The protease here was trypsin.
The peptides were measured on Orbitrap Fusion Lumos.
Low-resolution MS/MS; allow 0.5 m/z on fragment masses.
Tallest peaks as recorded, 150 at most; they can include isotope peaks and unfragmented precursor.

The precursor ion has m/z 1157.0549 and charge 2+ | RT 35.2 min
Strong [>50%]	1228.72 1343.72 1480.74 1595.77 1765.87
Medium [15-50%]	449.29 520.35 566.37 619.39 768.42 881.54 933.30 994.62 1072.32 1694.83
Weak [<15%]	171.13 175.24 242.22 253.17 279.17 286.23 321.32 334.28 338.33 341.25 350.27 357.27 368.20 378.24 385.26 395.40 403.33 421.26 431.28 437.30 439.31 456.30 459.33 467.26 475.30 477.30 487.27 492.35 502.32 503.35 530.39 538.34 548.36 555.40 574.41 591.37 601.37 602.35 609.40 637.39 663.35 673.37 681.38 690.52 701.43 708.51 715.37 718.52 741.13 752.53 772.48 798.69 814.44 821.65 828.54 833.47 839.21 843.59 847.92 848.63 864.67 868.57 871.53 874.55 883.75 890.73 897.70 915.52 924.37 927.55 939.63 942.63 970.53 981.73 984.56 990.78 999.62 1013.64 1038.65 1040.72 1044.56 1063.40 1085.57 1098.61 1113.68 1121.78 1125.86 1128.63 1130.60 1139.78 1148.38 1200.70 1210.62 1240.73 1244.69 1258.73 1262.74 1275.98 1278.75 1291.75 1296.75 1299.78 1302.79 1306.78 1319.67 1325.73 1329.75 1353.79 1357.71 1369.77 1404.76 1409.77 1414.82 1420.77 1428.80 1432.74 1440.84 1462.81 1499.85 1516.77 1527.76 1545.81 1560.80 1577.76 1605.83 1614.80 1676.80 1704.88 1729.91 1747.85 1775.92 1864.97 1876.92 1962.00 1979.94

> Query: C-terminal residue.
R (arginine).

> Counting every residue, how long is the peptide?
Residues: 20.

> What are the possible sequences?
AVYDVAVDHDAYLLSDEVYR (99%)

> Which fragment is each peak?
1595.77 y13 | 1480.74 y12 | 1228.72 y10 | 1765.87 y15 | 1343.72 y11 | 1694.83 y14 | 449.29 b4 | 881.54 y7 | 994.62 y8 | 566.37 y4 | 768.42 y6 | 1072.32 y18++ | 933.30 y16++ | 520.35 a5 | 619.39 b6 | 883.75 y15++ | 548.36 b5 | 1085.57 b10 | 1148.38 parent-H2O++ | 1319.67 b12 | 1432.74 b13 | 741.13 y12++ | 1747.85 b16 | 1864.97 y16 | 1577.76 y13-H2O | 1979.94 y17 | 990.78 y17++ | 1545.81 b14 | 970.53 b9 | 171.13 b2 | 681.38 y5 | 437.30 y3 | 1462.81 y12-H2O | 1676.80 y14-H2O | 591.37 a6 | 1325.73 y11-H2O | 718.52 b7 | 1876.92 b17 | 175.24 y1 | 833.47 b8 | 334.28 b3 | 1128.63 a11 | 942.63 a9 | 338.33 y2 | 1414.82 b13-H2O | 601.37 b6-H2O | 1210.62 y10-H2O | 1404.76 a13 | 431.28 b4-H2O | 1614.80 b15-H2O | 530.39 b5-H2O | 1527.76 b14-H2O | 421.26 a4 | 1729.91 b16-H2O | 1962.00 y17-H2O

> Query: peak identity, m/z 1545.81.
m/z: 1545.81 | Ion: b14 | Description: the first 14 residues (AVYDVAVDHDAYLL), charge 1+

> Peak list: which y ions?
y1, y2, y3, y4, y5, y6, y7, y8, y10, y11, y12, y13, y14, y15, y16, y17 and y18.

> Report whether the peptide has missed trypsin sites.
There are none.

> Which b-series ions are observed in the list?
b2, b3, b4, b5, b6, b7, b8, b9, b10, b12, b13, b14, b16 and b17.